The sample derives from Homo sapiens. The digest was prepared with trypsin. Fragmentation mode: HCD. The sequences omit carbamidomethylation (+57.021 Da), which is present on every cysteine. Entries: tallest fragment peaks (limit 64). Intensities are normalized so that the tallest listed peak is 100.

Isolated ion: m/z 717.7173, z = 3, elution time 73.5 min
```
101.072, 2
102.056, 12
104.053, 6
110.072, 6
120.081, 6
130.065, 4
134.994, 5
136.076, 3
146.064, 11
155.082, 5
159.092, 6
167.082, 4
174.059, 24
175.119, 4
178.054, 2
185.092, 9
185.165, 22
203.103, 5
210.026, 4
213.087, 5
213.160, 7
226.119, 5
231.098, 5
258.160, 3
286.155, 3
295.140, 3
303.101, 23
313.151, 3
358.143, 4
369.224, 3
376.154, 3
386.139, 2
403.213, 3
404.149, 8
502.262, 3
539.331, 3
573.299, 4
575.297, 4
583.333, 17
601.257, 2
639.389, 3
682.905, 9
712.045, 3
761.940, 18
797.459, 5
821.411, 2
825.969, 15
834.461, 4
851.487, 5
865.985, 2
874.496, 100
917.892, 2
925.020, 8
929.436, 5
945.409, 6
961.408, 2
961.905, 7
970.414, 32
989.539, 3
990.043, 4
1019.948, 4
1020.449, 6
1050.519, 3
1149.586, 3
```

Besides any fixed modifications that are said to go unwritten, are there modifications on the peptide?
Yes. To be listed: acetylation on the N-terminus.

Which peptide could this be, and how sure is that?
  [+42.0106]-METPGASASSLLLPAASRPPR: very strong, 99%

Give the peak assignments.
102.056,E immonium
104.053,M immonium
146.064,a1
155.082,internal PG
174.059,b1
175.119,y1
203.103,internal ET-CO
213.087,internal ET-H2O
226.119,internal PGA
231.098,internal ET
303.101,b2
313.151,internal PGAS
369.224,y3
376.154,a3
386.139,b3-H2O
404.149,b3
539.331,y10++
583.333,y18+++
639.389,y12++
682.905,y13++
712.045,prec-NH3+++
761.940,y15++
797.459,y16++
825.969,y17++
834.461,y8-NH3
851.487,y8
865.985,y18-NH3++
874.496,y18++
925.020,y19++
989.539,y20++
990.043,y20++ isotope